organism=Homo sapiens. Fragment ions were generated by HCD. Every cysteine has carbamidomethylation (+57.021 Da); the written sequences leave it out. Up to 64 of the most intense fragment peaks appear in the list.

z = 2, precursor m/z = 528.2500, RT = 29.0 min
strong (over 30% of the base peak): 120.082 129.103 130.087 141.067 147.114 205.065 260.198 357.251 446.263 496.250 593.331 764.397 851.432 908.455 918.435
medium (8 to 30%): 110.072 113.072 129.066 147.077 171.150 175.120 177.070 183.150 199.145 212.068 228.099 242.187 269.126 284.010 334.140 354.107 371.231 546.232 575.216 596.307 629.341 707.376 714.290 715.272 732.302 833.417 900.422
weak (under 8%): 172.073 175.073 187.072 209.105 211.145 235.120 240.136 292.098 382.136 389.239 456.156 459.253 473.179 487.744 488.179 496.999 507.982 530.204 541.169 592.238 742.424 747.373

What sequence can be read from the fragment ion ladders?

The precursor, m/z 528.2500 with charge state 2+, has neutral mass 1054.485 Da.

y ladder as read from the C-terminus, with water plus a proton (19.018) as the base:
y1 147.114: +128.096 = K
y2 260.198: +113.084 = L/I
y3 389.239: +129.041 = E
y4 446.263: +57.024 = G
y5 593.331: +147.068 = F
y6 707.376: +114.045 = N
y7 764.397: +57.021 = G
y8 851.432: +87.035 = S
y9 908.455: +57.023 = G
From the end of the y ladder to the whole peptide (MH+): 147.04 = M(+15.99)

From the N-terminus, the b series, with one proton (1.007) as its origin:
b2 205.065: +204.058 = a gap, perhaps G + M(+15.99)
b3 292.098: +87.033 = S

Sequence matched: M[Oxidation]GSGNFGEIK (theoretical mass 1054.475 Da). The ladders do not distinguish L from I.

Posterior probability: 0.90
Peak labels: 147.114 = y(1) | 260.198 = y(2) | 389.239 = y(3) | 446.263 = y(4) | 593.331 = y(5) | 707.376 = y(6) | 764.397 = y(7) | 851.432 = y(8) | 908.455 = y(9) | 205.065 = b(2) | 292.098 = b(3) | 129.103 = y(1)-H2O | 130.087 = y(1)-NH3 | 242.187 = y(2)-H2O | 371.231 = y(3)-H2O | 747.373 = y(7)-NH3 | 833.417 = y(8)-H2O | 141.067 = b(2)-CH4SO | 228.099 = b(3)-CH4SO | 546.232 = b(6)-CH4SO | 732.302 = b(8)-CH4SO | 177.070 = a(2) | 496.250 = prec-CH4SO++ | 172.073 = int. GN | 187.072 = int. GE | 334.140 = int. FGE | 120.082 = imm(F)